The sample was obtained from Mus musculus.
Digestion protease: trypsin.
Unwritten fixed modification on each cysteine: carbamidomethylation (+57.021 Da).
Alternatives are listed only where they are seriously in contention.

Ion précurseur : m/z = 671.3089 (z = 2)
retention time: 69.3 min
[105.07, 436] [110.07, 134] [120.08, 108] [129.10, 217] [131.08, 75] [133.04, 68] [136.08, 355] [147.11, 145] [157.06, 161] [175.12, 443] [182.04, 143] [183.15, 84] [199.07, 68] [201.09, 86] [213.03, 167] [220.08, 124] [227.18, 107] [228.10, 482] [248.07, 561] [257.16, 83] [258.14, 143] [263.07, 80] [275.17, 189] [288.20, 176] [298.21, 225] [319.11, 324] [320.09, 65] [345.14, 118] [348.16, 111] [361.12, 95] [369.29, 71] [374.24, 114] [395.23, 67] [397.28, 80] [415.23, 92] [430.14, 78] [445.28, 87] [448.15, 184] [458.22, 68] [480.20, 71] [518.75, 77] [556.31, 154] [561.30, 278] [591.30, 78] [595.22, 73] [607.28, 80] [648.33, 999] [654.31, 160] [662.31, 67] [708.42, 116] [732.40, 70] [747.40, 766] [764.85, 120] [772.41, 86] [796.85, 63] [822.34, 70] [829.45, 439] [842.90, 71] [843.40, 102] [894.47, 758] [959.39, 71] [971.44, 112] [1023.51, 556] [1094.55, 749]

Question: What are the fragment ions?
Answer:
120.08	Imm-F
133.04	Imm-C(cam)
175.12	y1
201.09	internal AE
220.08	a2
248.07	b2
288.20	y2
319.11	b3
348.16	internal AEF
361.12	internal CAE
430.14	b4-H2O
448.15	b4
561.30	y5
595.22	b5
648.33	y6
662.31	prec-H2O^2
747.40	y7
894.47	y8
1023.51	y9
1094.55	y10

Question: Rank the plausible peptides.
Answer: SCAEFVSGSQ[Deamidated]LR
Estimated confidence: 95%
Competing matches: none